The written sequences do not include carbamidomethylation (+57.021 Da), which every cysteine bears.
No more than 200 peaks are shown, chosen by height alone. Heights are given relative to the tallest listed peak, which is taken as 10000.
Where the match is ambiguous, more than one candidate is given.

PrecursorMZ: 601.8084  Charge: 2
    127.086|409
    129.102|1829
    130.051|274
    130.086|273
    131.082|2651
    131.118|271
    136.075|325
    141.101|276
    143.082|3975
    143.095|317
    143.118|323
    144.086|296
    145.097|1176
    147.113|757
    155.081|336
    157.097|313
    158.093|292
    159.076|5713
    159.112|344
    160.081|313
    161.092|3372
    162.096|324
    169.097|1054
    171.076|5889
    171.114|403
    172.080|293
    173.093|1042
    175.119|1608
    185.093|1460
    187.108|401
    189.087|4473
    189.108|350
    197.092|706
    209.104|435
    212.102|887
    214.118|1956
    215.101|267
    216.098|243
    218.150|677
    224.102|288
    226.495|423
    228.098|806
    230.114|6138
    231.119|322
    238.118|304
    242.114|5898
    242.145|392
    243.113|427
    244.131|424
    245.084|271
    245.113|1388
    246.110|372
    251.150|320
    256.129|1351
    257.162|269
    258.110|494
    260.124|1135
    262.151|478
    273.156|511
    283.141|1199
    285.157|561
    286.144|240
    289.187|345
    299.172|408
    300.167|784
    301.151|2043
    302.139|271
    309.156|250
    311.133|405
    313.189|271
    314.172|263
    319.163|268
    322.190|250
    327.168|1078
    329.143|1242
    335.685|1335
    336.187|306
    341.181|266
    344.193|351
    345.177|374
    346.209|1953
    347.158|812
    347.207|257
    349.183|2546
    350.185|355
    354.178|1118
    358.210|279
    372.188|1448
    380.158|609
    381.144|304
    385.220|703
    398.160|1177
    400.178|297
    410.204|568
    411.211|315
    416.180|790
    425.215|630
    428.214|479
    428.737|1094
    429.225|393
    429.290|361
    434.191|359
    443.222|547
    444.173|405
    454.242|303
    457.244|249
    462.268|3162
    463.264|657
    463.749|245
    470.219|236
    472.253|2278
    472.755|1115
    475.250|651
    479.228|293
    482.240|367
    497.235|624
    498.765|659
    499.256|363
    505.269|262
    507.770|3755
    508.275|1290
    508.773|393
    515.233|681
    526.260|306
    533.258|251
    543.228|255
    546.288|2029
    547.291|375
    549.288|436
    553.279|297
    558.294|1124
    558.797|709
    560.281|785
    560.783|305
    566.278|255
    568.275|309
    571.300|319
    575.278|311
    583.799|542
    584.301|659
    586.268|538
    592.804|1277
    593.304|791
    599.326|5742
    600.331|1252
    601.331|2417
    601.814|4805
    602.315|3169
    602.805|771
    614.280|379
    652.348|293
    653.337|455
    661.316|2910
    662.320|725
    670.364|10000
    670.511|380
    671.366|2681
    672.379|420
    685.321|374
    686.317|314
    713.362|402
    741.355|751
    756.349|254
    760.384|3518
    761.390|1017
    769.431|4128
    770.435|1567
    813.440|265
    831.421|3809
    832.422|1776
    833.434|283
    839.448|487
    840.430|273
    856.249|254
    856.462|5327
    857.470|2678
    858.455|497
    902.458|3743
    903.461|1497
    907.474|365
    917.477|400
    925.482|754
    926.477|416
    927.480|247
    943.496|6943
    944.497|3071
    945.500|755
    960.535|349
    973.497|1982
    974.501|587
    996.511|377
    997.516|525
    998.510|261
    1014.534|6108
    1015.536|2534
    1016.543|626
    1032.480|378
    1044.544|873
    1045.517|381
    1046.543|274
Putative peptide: STASSVAHLSSR
Certainty: confident, 99%
Other possibilities: -
Mods: none | Elemental formula: C48H83N17O19 | Calculated mass: 1201.6051 Da | Mass error: -2.4 ppm | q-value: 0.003
Interpreted peaks: 131.082 (int(AS-28)) | 143.118 (int(VA-28)) | 145.097 (int(TA-28)) | 155.081 (int(TA-18)) | 158.093 (y1-17) | 159.076 (int(AS)) | 159.112 (int(SV-28)) | 160.081 (int(AS) 13C) | 161.092 (a2) | 162.096 (a2 13C) | 169.097 (int(SV-18)) | 171.076 (b2-18) | 171.114 (int(VA)) | 172.080 (b2-18 13C) | 173.093 (int(TA)) | 175.119 (y1) | 187.108 (int(SV)) | 189.087 (b2) | 209.104 (int(AH)) | 228.098 (int(ASS-18)) | 242.114 (b3-18) | 246.110 (int(ASS)) | 251.150 (int(HL)) | 260.124 (b3) | 262.151 (y2) | 319.163 (a4) | 322.190 (int(AHL)) | 327.168 (y6-17^2+) | 329.143 (b4-18) | 335.685 (y6^2+) | 336.187 (y6^2+ 13C) | 345.177 (int(ASSV)) | 347.158 (b4) | 349.183 (y3) | 350.185 (y3 13C) | 385.220 (y7^2+) | 416.180 (b5-18) | 425.215 (int(HLSS)) | 428.737 (y8^2+) | 434.191 (b5) | 462.268 (y4) | 472.253 (y9^2+) | 472.755 (y9^2+ 13C) | 498.765 (y10-18^2+) | 499.256 (y10-17^2+) | 507.770 (y10^2+) | 508.275 (y10^2+ 13C) | 508.773 (y10^2+ 13C2) | 533.258 (b6) | 549.288 (y11-18^2+) | 558.294 (y11^2+) | 558.797 (y11^2+ 13C) | 592.804 (parent-18^2+) | 593.304 (parent-18^2+ 13C) | 599.326 (y5) | 600.331 (y5 13C) | 601.814 (parent^2+) | 602.315 (parent^2+ 13C) | 652.348 (y6-18) | 653.337 (y6-17) | 670.364 (y6) | 671.366 (y6 13C) | 713.362 (a8) | 741.355 (b8) | 769.431 (y7) | 770.435 (y7 13C) | 856.462 (y8) | 857.470 (y8 13C) | 925.482 (y9-18) | 943.496 (y9) | 944.497 (y9 13C) | 945.500 (y9 13C2) | 997.516 (y10-17) | 1014.534 (y10) | 1015.536 (y10 13C) | 1016.543 (y10 13C2)

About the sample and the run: Sample species: Sporothrix sp. Cleaved with trypsin. The mass spectrometer used was Orbitrap Exploris 480, with HCD as the fragmentation method.